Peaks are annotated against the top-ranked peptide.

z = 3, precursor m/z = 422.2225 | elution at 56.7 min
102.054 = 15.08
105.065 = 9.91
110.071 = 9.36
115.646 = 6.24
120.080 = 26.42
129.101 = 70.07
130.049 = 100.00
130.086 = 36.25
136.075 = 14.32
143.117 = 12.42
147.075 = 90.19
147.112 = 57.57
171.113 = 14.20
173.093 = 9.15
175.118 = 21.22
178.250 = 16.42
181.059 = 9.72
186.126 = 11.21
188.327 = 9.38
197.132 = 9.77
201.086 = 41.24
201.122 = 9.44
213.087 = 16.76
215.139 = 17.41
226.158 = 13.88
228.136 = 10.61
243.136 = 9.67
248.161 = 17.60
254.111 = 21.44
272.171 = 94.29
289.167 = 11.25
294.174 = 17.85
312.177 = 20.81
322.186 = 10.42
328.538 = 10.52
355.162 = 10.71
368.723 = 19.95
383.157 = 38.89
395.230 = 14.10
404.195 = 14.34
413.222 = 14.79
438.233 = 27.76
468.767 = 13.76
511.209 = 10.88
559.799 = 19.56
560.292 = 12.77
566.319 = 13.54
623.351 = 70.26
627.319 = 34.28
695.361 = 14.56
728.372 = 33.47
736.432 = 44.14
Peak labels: 147.112 = y1 | 438.233 = y3 | 623.351 = y5 | 312.177 = y5^2+ | 201.086 = b2 | 129.101 = y1-18 | 130.086 = y1-17 | 254.111 = b3-18 | 383.157 = b4-18 | 173.093 = a2 | 102.054 = imm E | 136.075 = imm Y
Peptide matches:
1. (ac)-ASAELQGKYQK [toss-up, 60%]
2. (ac)-ASAEQLGKYQK [long shot, 35%]
The order of two neighbouring residues is in doubt.
Measured neutral mass: 1263.646 Da

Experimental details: Sample details: organism: Saccharomyces cerevisiae. Digested with trypsin. Fragmentation method: HCD.